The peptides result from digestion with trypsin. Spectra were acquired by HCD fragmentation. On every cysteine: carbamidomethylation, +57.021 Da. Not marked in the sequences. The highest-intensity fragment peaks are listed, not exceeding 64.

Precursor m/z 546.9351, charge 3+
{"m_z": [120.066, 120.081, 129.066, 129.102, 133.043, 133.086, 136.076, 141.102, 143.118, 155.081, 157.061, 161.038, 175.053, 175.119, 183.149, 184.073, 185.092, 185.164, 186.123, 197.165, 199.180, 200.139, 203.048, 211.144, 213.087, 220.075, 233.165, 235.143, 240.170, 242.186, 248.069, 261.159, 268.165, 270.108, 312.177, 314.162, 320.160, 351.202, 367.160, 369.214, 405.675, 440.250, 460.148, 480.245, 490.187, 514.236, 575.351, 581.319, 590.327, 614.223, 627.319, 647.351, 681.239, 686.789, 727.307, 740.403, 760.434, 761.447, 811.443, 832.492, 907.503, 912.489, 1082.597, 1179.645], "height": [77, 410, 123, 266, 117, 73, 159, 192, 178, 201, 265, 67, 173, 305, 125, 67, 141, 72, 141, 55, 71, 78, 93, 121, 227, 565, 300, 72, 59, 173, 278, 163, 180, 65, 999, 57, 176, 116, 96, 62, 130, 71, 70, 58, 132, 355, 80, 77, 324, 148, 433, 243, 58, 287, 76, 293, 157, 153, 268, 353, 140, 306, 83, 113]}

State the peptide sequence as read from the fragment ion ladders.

Since the precursor at m/z 546.9351 has charge 3+, its neutral mass is 1637.783 Da.

The y series goes from the C-terminus, and its starting value is water plus a proton (19.018):
y1 175.119: +156.101 = R
y2 312.177: +137.058 = H
y4 514.236: +202.059 = a gap that fits A + M, or D + S (order open)
y5 627.319: +113.083 = L/I
y6 740.403: +113.084 = L/I
y7 811.443: +71.040 = A
y8 912.489: +101.046 = T
y10 1082.597: +170.108 = a gap that fits A + V, or G + L/I (order open)
y11 1179.645: +97.048 = P
Spacing between the final y ion and MH+: 459.15 = unidentified residues

b ions read from the N-terminal end; the starting point is a proton (1.007):
b2 248.069: +247.062 = a gap that fits C(+57.02) + S (order open)
b4 460.148: +212.079 = a gap that fits D + P (order open)
b6 614.223: +154.075 = a gap that fits G + P (order open)
b7 727.307: +113.084 = L/I

b 614.223 plus y 1082.597 differs from the neutral mass plus two protons by 57.02 = G

From these steps alone: {247.062}{212.079}PGLTALL{202.059}HR. Leu and Ile weigh the same, so both are written L.

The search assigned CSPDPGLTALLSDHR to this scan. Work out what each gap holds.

247.062 Da is C[Carbamidomethyl]S, whose residues add up to 247.063.
212.079 Da is PD, whose residues add up to 212.080.
202.059 Da is SD, whose residues add up to 202.059.
Peptide mass: 1637.783 Da (calculated).

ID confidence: high
Annotation:
175.119 y1+
312.177 y2+
514.236 y4+
627.319 y5+
314.162 y5++
740.403 y6+
811.443 y7+
912.489 y8+
1082.597 y10+
1179.645 y11+
590.327 y11++
248.069 b2+
460.148 b4+
614.223 b6+
727.307 b7+
581.319 y11-H2O++
133.043 a1+
220.075 a2+
155.081 int PG
185.092 int SP
213.087 int PD
268.165 int PGL
270.108 int DPG
367.160 int PDPG
369.214 int PGLT
440.250 int PGLTA
480.245 int PDPGL